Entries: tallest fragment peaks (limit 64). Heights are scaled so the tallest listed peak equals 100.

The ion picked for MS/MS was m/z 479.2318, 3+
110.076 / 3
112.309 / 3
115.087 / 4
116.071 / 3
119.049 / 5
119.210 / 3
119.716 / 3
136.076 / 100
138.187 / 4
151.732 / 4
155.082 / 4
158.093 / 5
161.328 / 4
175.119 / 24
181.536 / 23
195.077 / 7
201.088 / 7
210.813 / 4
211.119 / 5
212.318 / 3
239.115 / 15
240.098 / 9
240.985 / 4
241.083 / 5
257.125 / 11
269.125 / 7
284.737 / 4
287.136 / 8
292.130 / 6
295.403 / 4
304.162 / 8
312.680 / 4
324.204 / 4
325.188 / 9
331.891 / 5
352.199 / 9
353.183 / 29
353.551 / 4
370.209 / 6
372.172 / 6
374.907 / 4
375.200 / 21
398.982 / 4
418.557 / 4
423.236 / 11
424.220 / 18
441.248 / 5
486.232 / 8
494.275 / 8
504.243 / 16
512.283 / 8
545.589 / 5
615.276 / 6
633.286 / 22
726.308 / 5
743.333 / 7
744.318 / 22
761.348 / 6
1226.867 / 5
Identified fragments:
y1 +R: 175.12
y2 +E: 304.16
y3 +A: 375.20
y4 +E: 504.24
y5 +E: 633.29
y6 +Q: 761.35
b2 +QQ: 257.13
b3 +L: 370.21
b4 +A: 441.25
b5 +A: 512.28
y1-NH3: 158.09
y2-NH3: 287.14
y4-H2O: 486.23
y5-H2O: 615.28
y6-H2O: 743.33
y6-NH3: 744.32
y6-H2O++: 372.17
b2-H2O: 239.12
b2-NH3: 240.10
b3-H2O: 352.20
b3-NH3: 353.18
b4-H2O: 423.24
b4-NH3: 424.22
b5-H2O: 494.28
EA internal: 201.09
YQ internal: 292.13
imm Y: 136.08
Best hit: QQLAAYQEEAER (99%)
Chemical formula: C60H94N18O23; Matched intensity: 72%; Cleavages seen: 10 of 11; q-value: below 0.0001; Protein match: Homer protein homolog 1 (Homer1, Q9Z2Y3); Precursor neutral mass: 1434.674 Da; Stretches of unproven order: none

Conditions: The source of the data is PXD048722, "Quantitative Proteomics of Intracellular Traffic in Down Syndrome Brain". In terms of species, the sample is from Mus musculus. The study asks whether chronic fluoxetine treatment in young adulthood changes the synaptic proteome of the cerebral cortex in the Ts65Dn Down syndrome mouse model compared with euploid littermates. Male trisomic and euploid mice received fluoxetine or water from 28 to 88 days of age (4 per group), and synaptic fractions were compared by multiplexed quantitative proteomics. The sample was digested using trypsin. Spectrometer: Orbitrap Fusion.